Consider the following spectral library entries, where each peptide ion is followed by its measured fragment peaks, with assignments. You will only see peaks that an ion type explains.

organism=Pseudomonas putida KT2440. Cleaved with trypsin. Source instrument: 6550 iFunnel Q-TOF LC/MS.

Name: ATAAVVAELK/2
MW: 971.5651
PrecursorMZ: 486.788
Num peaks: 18
86.10 100 imm(L/I)
102.05 11 imm(E)
145.10 25 a2
147.11 15 y1
155.08 16 b2-H2O
226.12 14 b3-H2O
244.13 18 b3
260.20 7 y2
300.16 13 internal VAE
315.16 9 b4
356.22 7 y7-H2O^2
400.74 8 y8^2
414.23 7 b5
477.78 11 parent-H2O^2
478.28 6 parent-NH3^2
559.35 11 y5
658.41 10 y6
729.45 14 y7
How sure: 99%

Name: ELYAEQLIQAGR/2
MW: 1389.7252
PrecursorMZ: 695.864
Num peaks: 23
86.10 70 imm(L/I)
136.08 74 imm(Y)
215.14 88 a2
232.14 30 y2
235.11 18 internal YA
243.13 100 b2
303.18 69 y3
329.15 22 internal AEQ
388.19 22 b3-H2O
406.20 66 b3
414.21 25 y4-NH3
431.24 68 y4
459.23 31 b4-H2O
493.28 16 y9^2
574.81 25 y10^2
575.31 35 y10^2 M+1
588.26 17 b5-H2O
606.28 16 b5
657.40 52 y6
785.46 48 y7
914.51 35 y8
985.55 65 y9
1148.61 34 y10
How sure: 99%

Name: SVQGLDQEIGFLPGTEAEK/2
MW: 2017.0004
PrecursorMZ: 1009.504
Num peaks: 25
70.06 9 imm(P)
84.08 7 imm(K-NH3)
86.09 9 imm(L/I)
101.07 17 imm(Q)
147.11 14 y1
155.08 9 internal PG
187.11 9 b2
315.16 28 b3
347.19 10 y3
354.17 10 b4-H2O
372.19 33 b4
600.30 7 b6
711.33 7 b7-NH3
728.35 7 b7
731.36 100 y7
839.40 7 b8-H2O
844.44 20 y8
916.46 10 y17^2
970.48 15 b9
991.50 14 y9
1048.53 35 y10
1161.60 16 y11
1174.59 14 b11
1287.65 19 b12
1290.65 11 y12
How sure: 99%

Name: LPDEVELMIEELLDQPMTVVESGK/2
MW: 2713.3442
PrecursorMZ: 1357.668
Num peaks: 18
86.10 33 imm(L/I)
291.16 31 y3
326.17 50 b3
330.14 38 internal PMT
420.20 23 y4
441.20 32 internal PDEV
519.27 73 y5
554.28 59 b5
683.33 66 b6
719.40 27 y7
796.39 35 b7
837.93 57 y15^2
947.48 100 y9
1075.55 41 y10
1169.58 31 b10
1190.56 42 y11
1303.66 46 y12
1349.17 53 parent-NH3^2
How sure: 99%